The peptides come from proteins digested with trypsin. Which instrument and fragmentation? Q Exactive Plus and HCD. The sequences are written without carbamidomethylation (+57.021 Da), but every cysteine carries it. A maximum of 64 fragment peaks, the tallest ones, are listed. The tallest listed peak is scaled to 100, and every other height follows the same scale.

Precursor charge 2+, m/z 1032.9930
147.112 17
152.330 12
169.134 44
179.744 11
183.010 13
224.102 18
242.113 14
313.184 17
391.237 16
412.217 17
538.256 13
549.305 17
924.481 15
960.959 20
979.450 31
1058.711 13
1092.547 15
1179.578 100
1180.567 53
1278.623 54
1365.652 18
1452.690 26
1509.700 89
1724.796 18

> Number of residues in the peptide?
It has 21 residues.

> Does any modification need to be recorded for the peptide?
None.

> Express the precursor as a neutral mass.
Subtract 1.00728 from the m/z and multiply the result by 2: 2063.971 Da.

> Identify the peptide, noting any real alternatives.
GSPVSQGSSVSLNSNDSAMLK, probability 99%

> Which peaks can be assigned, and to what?
147.112 y1, 391.237 y3, 549.305 y5, 979.450 y9, 1092.547 y10, 1179.578 y11, 1278.623 y12, 1365.652 y13, 1452.690 y14, 1509.700 y15, 1724.796 y17, 960.959 y19^2+, 242.113 b3, 224.102 b3-H2O, 538.256 b6-H2O, 412.217 internal-PVSQ

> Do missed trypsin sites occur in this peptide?
No site was missed.